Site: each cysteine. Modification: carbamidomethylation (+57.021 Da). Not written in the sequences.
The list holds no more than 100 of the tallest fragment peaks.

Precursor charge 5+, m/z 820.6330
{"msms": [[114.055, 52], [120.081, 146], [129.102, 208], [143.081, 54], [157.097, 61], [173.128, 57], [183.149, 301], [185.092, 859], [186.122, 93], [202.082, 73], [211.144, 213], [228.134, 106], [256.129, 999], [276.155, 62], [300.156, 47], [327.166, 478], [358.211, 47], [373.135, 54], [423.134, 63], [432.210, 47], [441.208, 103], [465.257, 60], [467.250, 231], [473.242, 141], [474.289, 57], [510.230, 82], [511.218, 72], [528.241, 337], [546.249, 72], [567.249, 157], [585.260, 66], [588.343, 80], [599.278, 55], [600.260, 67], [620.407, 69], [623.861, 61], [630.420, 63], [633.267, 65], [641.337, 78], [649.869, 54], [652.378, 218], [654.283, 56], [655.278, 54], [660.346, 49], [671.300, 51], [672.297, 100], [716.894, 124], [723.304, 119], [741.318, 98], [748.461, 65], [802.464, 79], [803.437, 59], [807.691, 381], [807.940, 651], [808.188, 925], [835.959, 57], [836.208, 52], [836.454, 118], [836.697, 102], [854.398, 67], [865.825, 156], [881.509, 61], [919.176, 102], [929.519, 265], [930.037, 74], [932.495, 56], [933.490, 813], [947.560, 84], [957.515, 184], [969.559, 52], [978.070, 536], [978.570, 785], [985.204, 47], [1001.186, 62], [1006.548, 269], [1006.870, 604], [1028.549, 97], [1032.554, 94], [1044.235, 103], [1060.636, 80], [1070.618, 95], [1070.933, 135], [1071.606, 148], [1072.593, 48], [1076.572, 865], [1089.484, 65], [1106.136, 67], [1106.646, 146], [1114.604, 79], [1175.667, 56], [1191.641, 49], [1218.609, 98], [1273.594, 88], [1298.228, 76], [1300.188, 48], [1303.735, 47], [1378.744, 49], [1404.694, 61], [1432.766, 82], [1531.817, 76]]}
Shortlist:
1. [Acetyl]-AAAANSGSSLPLFDCPTWAGKPPPGLHLDVVKGDKLIEK (confidence 0.99)
Molecular formula: C185H292N48O55S
Calculated monoisotopic mass: 4098.1248 Da
Error: +0.9 ppm
Cleavages seen: 21 of 38
Fragment matches:
114.055: b1
120.081: immonium F
129.102: y1-18
143.081: int AA
157.097: a2
183.149: int LP-28
185.092: b2
186.122: int GK
202.082: int NS
211.144: int LP
228.134: a3
256.129: b3
276.155: y2
327.166: b4
358.211: int PLF
423.134: int FDC
441.208: b5
473.242: int PLFD
510.230: b6-18
511.218: b6-17
528.241: b6
567.249: b7-18
585.260: b7
630.420: y5
633.267: int PLFDC
641.337: int PTWAGK
652.378: y18^3
654.283: b8-18
655.278: b8-17
672.297: b8
741.318: b9-18
802.464: y7
854.398: b10-18
865.825: y24^3
919.176: y25^3
957.515: y26^3
969.559: y18-17^2
978.070: y18^2
978.570: y18^2 13C
1006.548: y27^3
1044.235: y28^3
1070.618: y20^2
1076.572: y29^3
1106.136: y21^2
1106.646: y21^2 13C
1218.609: b24^2
1298.228: y24^2

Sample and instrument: The sample comes from Homo sapiens. Conditions of this sample: extract: whole proteome; method: triplex SILAC (light/medium/heavy), basic reversed-phase fractionation, Q Exactive; silac mix: light DMSO, medium lenalidomide 1 uM, heavy lenalidomide 10 uM; fraction: 02. The peptides result from digestion with trypsin. Fragmentation was done with HCD.